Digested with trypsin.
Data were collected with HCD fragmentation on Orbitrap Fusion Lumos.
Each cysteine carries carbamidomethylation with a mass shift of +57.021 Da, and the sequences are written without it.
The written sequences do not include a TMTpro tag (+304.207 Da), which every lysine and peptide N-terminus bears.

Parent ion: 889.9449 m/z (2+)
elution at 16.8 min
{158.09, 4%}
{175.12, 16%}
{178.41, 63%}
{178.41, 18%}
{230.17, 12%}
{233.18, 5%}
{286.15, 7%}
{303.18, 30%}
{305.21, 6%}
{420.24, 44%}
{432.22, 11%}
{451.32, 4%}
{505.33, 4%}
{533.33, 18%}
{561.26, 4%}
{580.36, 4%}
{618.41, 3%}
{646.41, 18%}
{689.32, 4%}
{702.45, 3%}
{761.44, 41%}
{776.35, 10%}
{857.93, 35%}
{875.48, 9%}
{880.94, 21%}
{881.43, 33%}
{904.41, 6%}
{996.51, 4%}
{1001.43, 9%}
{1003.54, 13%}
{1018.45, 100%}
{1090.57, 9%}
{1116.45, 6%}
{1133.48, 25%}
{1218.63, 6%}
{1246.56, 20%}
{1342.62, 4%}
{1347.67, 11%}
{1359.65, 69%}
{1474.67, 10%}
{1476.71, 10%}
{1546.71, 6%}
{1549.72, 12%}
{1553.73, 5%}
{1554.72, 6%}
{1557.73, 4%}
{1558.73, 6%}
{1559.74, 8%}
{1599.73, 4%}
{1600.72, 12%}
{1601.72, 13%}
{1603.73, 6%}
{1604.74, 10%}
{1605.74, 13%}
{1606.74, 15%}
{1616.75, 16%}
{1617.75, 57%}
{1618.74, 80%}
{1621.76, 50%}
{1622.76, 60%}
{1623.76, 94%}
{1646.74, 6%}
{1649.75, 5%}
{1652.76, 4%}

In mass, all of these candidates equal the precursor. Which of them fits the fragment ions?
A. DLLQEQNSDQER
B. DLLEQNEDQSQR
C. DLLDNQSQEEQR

Choose C, DLLDNQSQEEQR. How many b and y ions does each candidate match? 10 for A, 10 for B and 21 for C.

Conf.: very strong, 99%
Peak annotations: 1018.45 [y8+], 1359.65 [y11+], 420.24 [b1+], 761.44 [b4+], 881.43 [precursor-NH3++], 303.18 [y2+], 1133.48 [y9+], 880.94 [precursor-H2O++], 1246.56 [y10+], 533.33 [b2+], 646.41 [b3+], 175.12 [y1+], 1003.54 [b6+], 432.22 [y3+], 1347.67 [b9+], 1476.71 [b10+], 776.35 [y6+], 1001.43 [y8-NH3+], 1090.57 [b7+], 875.48 [b5+], 286.15 [y2-NH3+], 904.41 [y7+], 1218.63 [b8+], 305.21 [intact tag], 1116.45 [y9-NH3+], 561.26 [y4+], 1342.62 [y11-NH3+], 505.33 [a2+], 689.32 [y5+], 158.09 [y1-NH3+], 618.41 [a3+]